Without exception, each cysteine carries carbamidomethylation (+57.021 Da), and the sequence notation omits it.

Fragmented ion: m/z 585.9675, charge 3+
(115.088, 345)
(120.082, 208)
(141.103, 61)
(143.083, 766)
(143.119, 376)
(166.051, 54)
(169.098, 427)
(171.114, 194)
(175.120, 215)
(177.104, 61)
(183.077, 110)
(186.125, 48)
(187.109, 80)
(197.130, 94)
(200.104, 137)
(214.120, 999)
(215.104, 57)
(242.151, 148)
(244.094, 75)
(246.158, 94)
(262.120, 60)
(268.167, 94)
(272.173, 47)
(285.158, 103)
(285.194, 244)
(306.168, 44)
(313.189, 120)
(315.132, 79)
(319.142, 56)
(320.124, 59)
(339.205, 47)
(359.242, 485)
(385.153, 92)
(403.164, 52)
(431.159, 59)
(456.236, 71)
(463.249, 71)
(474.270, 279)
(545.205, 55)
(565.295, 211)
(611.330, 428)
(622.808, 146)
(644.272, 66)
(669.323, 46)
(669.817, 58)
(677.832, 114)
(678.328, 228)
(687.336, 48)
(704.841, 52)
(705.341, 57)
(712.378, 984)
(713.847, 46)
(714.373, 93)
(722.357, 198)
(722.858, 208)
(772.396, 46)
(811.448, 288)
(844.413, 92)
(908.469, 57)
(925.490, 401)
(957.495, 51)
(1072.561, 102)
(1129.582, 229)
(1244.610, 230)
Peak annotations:
214.120,b(3)+
712.378,y(6)+
143.083,b(2)+
359.242,y(3)+
611.330,y(5)+
925.490,y(8)+
143.119,internal AV-CO
115.088,a(2)+
811.448,y(7)+
474.270,y(4)+
285.194,a(4)+
1244.610,y(11)+
1129.582,y(10)+
678.328,y(12)-NH3++
175.120,y(1)+
565.295,y(10)++
722.858,y(13)++ iso1
120.082,Imm-F
722.357,y(13)++
171.114,internal AV
242.151,internal AAV
622.808,y(11)++
200.104,internal AQ
313.189,b(4)+
677.832,y(12)-H2O++
1072.561,y(9)+
246.158,y(2)+
315.132,internal AQD
244.094,internal QD
463.249,y(8)++
262.120,internal FN
320.124,internal DGF
908.469,y(8)-NH3+
319.142,internal GFN
186.125,a(3)+
713.847,y(13)-NH3++
306.168,y(5)++
Likeliest peptide: AAAVAQDGFNVTHDLAR (99%)
Chemical formula: C75H118N24O25; Monoisotopic mass: 1754.8700 Da; Backbone bonds with an ion: 14 of 16; Source protein: Glutathione hydrolase 7 (GGT7, Q9UJ14); Residues: 258-274; Species: Homo sapiens; Neutral mass: 1754.881 Da; Residues whose order the peaks leave open: A5-Q6

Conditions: The sample was obtained from Homo sapiens. Fragmentation = HCD.